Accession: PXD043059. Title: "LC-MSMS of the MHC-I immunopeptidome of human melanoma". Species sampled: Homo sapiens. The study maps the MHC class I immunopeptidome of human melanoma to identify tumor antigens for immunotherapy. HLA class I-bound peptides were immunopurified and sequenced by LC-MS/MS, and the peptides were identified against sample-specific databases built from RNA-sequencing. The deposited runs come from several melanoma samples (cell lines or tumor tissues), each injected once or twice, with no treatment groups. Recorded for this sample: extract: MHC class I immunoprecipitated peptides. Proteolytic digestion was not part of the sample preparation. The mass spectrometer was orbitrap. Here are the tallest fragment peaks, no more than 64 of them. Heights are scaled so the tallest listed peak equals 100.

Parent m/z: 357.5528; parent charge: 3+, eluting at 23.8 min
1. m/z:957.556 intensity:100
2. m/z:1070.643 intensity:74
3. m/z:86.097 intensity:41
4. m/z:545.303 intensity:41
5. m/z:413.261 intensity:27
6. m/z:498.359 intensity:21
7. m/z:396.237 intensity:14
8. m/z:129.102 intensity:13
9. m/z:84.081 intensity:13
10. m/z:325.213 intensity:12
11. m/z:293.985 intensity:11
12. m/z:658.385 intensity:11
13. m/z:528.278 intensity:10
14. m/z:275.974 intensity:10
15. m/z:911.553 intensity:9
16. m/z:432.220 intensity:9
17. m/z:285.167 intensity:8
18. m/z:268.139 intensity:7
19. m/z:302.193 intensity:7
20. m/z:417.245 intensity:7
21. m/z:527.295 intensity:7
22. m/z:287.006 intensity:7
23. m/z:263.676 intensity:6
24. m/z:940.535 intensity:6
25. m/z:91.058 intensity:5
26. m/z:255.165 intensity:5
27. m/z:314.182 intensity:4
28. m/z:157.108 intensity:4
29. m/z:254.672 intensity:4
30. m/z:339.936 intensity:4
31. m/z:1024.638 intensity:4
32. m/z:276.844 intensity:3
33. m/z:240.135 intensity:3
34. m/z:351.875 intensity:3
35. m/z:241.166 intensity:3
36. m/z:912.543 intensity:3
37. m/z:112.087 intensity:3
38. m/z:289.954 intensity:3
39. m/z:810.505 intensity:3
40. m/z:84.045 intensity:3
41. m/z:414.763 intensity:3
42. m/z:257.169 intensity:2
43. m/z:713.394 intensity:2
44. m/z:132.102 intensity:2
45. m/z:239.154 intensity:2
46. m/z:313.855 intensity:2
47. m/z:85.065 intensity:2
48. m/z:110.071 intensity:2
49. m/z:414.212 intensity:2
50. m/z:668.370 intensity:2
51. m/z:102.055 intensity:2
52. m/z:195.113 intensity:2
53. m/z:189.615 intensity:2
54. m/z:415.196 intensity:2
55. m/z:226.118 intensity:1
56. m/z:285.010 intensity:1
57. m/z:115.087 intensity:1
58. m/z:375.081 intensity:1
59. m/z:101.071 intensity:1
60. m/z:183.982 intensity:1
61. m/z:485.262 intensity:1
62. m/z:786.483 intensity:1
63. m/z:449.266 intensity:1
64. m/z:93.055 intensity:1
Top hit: RQKIQREL
Conf.: firm
Next best: none
Modified residues: none
Formula: C45H83N17O13
Theoretical neutral mass: 1069.6356 Da
Precursor error: +0.9 ppm
Ions assigned:
mz,ion
1070.64,precursor
86.10,immonium L/I
545.30,y4
413.26,b3
396.24,b3-NH3
84.08,immonium K-NH3
658.39,y5
528.28,y4-NH3
285.17,b2
268.14,b2-NH3
417.25,y3
527.30,y4-H2O
263.68,b4 2+
255.17,b4-NH3 2+
254.67,b4-H2O 2+
351.88,precursor-NH3 3+
112.09,immonium R-NH3
810.51,b6
84.05,immonium E-H2O
257.17,a2
132.10,y1
414.21,int QRE
102.06,immonium E
101.07,immonium Q
786.48,y6